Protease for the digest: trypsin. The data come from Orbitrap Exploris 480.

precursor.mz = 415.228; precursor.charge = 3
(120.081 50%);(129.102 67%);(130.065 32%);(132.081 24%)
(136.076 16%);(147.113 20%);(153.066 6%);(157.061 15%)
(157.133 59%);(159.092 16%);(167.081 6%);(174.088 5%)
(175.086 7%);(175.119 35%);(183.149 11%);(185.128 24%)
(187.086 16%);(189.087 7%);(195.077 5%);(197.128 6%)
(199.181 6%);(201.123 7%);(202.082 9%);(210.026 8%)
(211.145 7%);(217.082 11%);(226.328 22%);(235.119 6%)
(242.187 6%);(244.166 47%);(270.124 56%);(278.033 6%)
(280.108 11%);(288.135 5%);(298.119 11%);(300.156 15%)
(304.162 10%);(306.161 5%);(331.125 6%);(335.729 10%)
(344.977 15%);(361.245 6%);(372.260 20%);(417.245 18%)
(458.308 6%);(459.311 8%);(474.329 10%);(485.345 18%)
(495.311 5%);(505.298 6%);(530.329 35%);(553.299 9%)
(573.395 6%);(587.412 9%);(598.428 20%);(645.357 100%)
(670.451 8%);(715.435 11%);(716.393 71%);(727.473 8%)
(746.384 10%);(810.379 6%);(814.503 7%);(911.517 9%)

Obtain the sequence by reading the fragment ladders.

The precursor ion (m/z 415.228, charge 3+) has a neutral mass of 1242.662 Da.

The y ladder begins at 19.018 (water plus a proton) and is read from the C-terminus:
y1 147.113: +128.095 = K
y2 244.166: +97.053 = P
y3 372.260: +128.094 = K
y4 485.345: +113.085 = L/I
y5 598.428: +113.083 = L/I
y6 727.473: +129.045 = E
y7 814.503: +87.030 = S
What remains between the final y ion and the whole peptide (MH+)? 429.17 = an open gap

These steps get as far as (429.17 Da)SELLKPK, leaving the gaps open. L stands for leucine or isoleucine, which have the same mass.

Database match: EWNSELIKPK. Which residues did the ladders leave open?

429.17 Da is EWN, whose residues add up to 429.165.
Calculated mass 1242.661 Da; observed 1242.662 Da.

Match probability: 99%
Matched peaks: y1 147.113, y2 244.166, y3 372.260, y4 485.345, y5 598.428, y6 727.473, y7 814.503, y1-H2O 129.102, y8-NH3 911.517, b2-H2O 298.119, a2 288.135, W immonium 159.092